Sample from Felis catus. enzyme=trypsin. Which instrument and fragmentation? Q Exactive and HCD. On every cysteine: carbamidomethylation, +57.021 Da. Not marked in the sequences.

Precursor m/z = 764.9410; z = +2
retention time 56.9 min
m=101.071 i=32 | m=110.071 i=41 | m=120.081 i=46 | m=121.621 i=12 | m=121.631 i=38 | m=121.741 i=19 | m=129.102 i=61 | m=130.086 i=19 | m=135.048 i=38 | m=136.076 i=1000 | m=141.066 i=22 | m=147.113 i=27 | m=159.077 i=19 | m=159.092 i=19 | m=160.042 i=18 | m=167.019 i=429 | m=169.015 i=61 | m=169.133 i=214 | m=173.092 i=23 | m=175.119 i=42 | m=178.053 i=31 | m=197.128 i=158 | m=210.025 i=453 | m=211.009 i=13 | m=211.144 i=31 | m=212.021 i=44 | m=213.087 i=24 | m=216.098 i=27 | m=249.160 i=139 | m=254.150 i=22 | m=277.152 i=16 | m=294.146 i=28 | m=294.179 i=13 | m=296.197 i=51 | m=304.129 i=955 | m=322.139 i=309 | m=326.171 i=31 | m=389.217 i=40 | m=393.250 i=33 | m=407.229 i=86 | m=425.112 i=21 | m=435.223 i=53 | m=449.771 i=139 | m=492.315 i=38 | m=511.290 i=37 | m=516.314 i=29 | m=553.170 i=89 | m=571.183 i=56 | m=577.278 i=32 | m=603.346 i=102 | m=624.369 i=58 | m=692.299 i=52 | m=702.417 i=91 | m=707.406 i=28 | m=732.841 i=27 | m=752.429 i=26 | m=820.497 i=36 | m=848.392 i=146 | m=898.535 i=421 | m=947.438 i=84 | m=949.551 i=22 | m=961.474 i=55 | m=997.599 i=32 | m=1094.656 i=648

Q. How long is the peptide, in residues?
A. It has 14 residues.

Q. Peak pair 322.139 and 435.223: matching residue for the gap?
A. Peak-to-peak difference 113.084; matches leucine or isoleucine (L/I), residue mass 113.084.

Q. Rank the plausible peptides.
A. {"GTYIPVPVVSQLQK": "99%"}

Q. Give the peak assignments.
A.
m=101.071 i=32 Imm-Q | m=110.071 i=41 ? | m=120.081 i=46 ? | m=121.621 i=12 ? | m=121.631 i=38 ? | m=121.741 i=19 ? | m=129.102 i=61 y1-H2O | m=130.086 i=19 y1-NH3 | m=135.048 i=38 ? | m=136.076 i=1000 Imm-Y | m=141.066 i=22 b2-H2O | m=147.113 i=27 y1 | m=159.077 i=19 b2 | m=159.092 i=19 ? | m=160.042 i=18 ? | m=167.019 i=429 ? | m=169.015 i=61 ? | m=169.133 i=214 PV-CO internal | m=173.092 i=23 ? | m=175.119 i=42 ? | m=178.053 i=31 ? | m=197.128 i=158 PV internal | m=210.025 i=453 ? | m=211.009 i=13 ? | m=211.144 i=31 IP internal | m=212.021 i=44 ? | m=213.087 i=24 ? | m=216.098 i=27 SQ internal | m=249.160 i=139 YI-CO internal | m=254.150 i=22 ? | m=277.152 i=16 YI internal | m=294.146 i=28 a3 | m=294.179 i=13 PVP internal | m=296.197 i=51 VPV internal | m=304.129 i=955 b3-H2O | m=322.139 i=309 b3 | m=326.171 i=31 ? | m=389.217 i=40 ? | m=393.250 i=33 PVPV internal | m=407.229 i=86 a4 | m=425.112 i=21 ? | m=435.223 i=53 b4 | m=449.771 i=139 y8++ | m=492.315 i=38 PVPVV internal | m=511.290 i=37 PVVSQ internal | m=516.314 i=29 y4 | m=553.170 i=89 ? | m=571.183 i=56 ? | m=577.278 i=32 ? | m=603.346 i=102 y5 | m=624.369 i=58 PVVSQL internal | m=692.299 i=52 ? | m=702.417 i=91 y6 | m=707.406 i=28 ? | m=732.841 i=27 ? | m=752.429 i=26 ? | m=820.497 i=36 ? | m=848.392 i=146 ? | m=898.535 i=421 y8 | m=947.438 i=84 ? | m=949.551 i=22 ? | m=961.474 i=55 ? | m=997.599 i=32 y9 | m=1094.656 i=648 y10